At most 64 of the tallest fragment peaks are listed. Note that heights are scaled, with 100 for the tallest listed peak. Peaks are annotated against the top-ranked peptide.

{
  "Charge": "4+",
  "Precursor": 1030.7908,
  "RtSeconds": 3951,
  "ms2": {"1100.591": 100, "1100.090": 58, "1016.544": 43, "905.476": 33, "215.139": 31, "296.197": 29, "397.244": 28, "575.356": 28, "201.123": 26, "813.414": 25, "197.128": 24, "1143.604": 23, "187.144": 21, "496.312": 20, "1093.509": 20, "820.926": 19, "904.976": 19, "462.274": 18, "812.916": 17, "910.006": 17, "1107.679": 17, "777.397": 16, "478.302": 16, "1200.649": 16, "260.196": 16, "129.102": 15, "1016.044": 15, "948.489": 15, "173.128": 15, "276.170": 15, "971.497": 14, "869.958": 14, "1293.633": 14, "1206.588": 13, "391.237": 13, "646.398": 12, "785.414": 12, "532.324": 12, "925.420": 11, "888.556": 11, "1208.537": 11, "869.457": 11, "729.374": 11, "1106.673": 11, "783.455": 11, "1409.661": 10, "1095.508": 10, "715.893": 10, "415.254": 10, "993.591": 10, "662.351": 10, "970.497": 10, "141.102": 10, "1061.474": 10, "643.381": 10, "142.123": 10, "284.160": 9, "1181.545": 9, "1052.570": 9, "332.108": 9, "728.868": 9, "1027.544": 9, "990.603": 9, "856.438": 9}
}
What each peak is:
260.196 → y2+
391.237 → y3+
462.274 → y4+
575.356 → y5+
646.398 → y6+
783.455 → y7+
993.591 → y9+
1106.673 → y10+
910.006 → y16++
1016.044 → y18++
1100.090 → y20++
1143.604 → y21++
215.139 → b2+
415.254 → b4+
888.556 → b8+
129.102 → y1-H2O+
197.128 → b2-H2O+
296.197 → b3-H2O+
397.244 → b4-H2O+
496.312 → b5-H2O+
643.381 → b6-H2O+
187.144 → a2+
332.108 → int(TDD)
532.324 → int(PLHAL)
1100.591 → y20++ 13C
ID: LTVTVFKVTGETNTDDLSPAPDAWSRPDIPLHALAMLK, 0.90
Modified residues: none
Elemental formula: C185H295N47O57S
Intensity explained: 49%
Bond coverage: 15 of 37
Protein match: Aconitate hydratase B (acnB, P36683)
Residues: 166-203

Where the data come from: Organism of origin: Escherichia coli. E. coli K-12 lysate SEC-fractionated, crosslinked with DSS, pooled, reduced/alkylated, LysC/trypsin digested, SCX and hSAX fractionated; nano-RP C18 50 cm LC, Q Exactive HF (or Fusion Lumos), top10 stepped-HCD, precursors z=3-6. Sample details: material: Fanconi anaemia monoubiquitin ligase complex; extract: SCX fractionation; fraction: SCX 17. The proteins had been digested by trypsin.